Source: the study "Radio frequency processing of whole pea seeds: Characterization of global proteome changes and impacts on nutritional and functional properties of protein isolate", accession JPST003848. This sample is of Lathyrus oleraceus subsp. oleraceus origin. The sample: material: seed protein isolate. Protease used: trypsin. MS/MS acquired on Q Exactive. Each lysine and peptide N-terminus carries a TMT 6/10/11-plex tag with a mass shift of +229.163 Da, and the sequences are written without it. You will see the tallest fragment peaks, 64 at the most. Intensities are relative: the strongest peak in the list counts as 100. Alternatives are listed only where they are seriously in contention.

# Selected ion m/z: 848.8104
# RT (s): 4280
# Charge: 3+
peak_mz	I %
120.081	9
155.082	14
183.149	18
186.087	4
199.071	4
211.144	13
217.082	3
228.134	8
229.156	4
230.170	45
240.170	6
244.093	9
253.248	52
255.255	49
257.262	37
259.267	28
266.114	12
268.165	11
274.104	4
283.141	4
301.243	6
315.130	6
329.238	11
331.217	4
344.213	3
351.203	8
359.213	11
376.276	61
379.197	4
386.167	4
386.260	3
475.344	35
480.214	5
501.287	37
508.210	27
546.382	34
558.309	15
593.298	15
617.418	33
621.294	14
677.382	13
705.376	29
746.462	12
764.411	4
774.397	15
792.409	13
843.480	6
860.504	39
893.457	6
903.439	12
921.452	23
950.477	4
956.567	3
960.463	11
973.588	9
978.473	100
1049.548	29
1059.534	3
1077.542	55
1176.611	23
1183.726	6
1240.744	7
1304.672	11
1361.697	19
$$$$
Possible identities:
  VGDGFSEGVVQGPLINEAAVK 99%
Mods: only the fixed ones
Elemental formula: C108[13C]8H188N26[15N]2O35
Error: +3.6 ppm
Matched intensity: 75%
Backbone bonds with an ion: 19 of 20
Protein match: Succinate-semialdehyde dehydrogenase (KIW84_010327, A0A9D4YJN2)
Protein positions: 407-427
Precursor neutral mass: 2543.409 Da
Residues whose order the peaks leave open: P13-L14
What each peak is: 978.473 b8 | 376.276 y1 | 1077.542 b9 | 230.170 tag ion | 860.504 y6 | 501.287 b3 | 475.344 y2 | 546.382 y3 | 617.418 y4 | 1049.548 a9 | 705.376 b5 | 921.452 b7 | 1176.611 b10 | 1361.697 b12 | 183.149 internal PL-CO | 774.397 b6-H2O | 558.309 b4 | 155.082 internal GP | 211.144 internal PL | 792.409 b6 | 677.382 a5 | 903.439 b7-H2O | 746.462 y5 | 268.165 internal GPL | 960.463 b8-H2O | 329.238 b1 | 1304.672 b11 | 973.588 y7 | 120.081 immonium F | 244.093 internal NE | 228.134 internal VQ | 1240.744 y10 | 1183.726 y9 | 315.130 internal NEA | 893.457 a7 | 301.243 a1 | 843.480 y6-NH3 | 186.087 internal QG | 950.477 a8 | 199.071 internal SE-H2O | 386.167 internal NEAA | 764.411 a6 | 274.104 internal SEG | 283.141 internal QGP | 1059.534 b9-H2O | 217.082 internal SE | 956.567 y7-NH3 | 386.260 b2